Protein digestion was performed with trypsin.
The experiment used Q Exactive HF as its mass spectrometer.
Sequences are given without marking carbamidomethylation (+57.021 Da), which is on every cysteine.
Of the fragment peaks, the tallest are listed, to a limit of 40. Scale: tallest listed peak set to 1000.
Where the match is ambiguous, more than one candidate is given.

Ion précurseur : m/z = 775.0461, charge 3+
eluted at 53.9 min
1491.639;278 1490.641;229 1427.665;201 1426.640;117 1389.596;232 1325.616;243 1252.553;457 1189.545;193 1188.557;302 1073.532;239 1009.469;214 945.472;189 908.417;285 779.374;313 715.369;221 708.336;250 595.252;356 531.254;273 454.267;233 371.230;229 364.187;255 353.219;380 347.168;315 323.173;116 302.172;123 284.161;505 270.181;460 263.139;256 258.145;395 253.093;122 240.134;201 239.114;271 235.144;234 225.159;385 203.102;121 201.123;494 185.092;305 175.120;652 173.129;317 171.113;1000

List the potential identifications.
LGVTTVYVTHDQTEALTM[Oxidation]GDR
Estimated confidence: 0.99

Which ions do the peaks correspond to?
171.11,b2
173.13,int(VT-28)
175.12,y1
185.09,int(TT-18)
201.12,int(VT)
203.10,int(TT)
235.14,int(VY-28)
239.11,int(TH)
240.13,int(GVT-18)
253.09,int(HD)
258.15,int(GVT)
263.14,int(VY)
270.18,b3
284.16,int(VTT-18)
302.17,int(VTT)
347.17,y3
353.22,b4-18
364.19,int(TVY)
371.23,b4
454.27,b5-18
531.25,y5-64
595.25,y5
708.34,y6
779.37,y7
908.42,y8
945.47,y9-64
1009.47,y9
1073.53,y10-64
1188.56,y11-64
1252.55,y11
1325.62,y12-64

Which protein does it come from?
ABC transporter ATP-binding protein (MTE01_10470, A0A4Y3QJ24, Microbacterium testaceum), residues 185 to 205; number of other genes with the same peptide: 5.

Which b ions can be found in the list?
b2, b3 and b4.

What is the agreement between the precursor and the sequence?
The m/z calculates to 775.0460, so the error is +0.1 ppm.